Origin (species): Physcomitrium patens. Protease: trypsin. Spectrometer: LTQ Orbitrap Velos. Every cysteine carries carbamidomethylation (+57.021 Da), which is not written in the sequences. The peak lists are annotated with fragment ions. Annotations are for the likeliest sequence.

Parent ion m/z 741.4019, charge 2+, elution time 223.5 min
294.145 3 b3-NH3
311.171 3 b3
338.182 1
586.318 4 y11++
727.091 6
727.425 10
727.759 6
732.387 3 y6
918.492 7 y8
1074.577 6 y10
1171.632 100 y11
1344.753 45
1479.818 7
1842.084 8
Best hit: NPVPGVSVSLDELR, probability 90%
PTMs: none | Error: +0.5 ppm | Explained intensity: 60% | Bonds covered: 4 of 13 | Source protein: Thiamine pyrimidine synthase (LOC112278280, A0A7I4FJA3) | Location: 307-320 | Protein's organism: Physcomitrium patens | Order not fixed by the main ion series: N1-V3, G5-V6, S7-V8, S9-R14